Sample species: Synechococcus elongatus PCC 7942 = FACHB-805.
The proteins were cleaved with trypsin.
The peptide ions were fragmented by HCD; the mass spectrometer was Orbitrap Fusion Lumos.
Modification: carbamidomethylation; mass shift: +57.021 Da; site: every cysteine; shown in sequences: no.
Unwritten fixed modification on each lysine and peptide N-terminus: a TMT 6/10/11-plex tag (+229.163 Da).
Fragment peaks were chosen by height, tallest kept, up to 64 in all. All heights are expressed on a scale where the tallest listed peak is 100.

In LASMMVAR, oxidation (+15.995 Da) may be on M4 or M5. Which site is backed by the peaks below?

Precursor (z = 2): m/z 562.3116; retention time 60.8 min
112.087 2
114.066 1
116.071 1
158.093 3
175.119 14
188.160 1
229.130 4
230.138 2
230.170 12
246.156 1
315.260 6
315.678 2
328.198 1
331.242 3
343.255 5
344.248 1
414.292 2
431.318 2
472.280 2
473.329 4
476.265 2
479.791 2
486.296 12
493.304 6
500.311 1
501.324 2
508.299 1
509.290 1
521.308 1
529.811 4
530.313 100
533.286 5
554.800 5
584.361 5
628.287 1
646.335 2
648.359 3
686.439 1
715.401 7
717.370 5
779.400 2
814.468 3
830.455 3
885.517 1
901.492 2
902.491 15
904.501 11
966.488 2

site: M4 | peptide: LASM(+15.99)MVAR. The assignment to M4 agrees with y4 at 476.265 and b4 at 648.359, while the assignment to M5 does not.

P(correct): 98%
Peak labels: [(112.087, "R-NH3 immonium"), (158.093, "y1-NH3"), (175.119, "y1"), (229.130, "y2-NH3"), (230.170, "intact tag"), (246.156, "y2"), (315.260, "a1"), (328.198, "y3-NH3"), (343.255, "b1"), (414.292, "b2"), (473.329, "a3"), (476.265, "y4"), (501.324, "b3"), (530.313, "parent-CH4SO++"), (584.361, "b4-CH4SO"), (646.335, "y6-CH4SO"), (648.359, "b4"), (715.401, "b5-CH4SO"), (717.370, "y7-CH4SO"), (779.400, "b5"), (814.468, "b6-CH4SO"), (885.517, "b7-CH4SO")]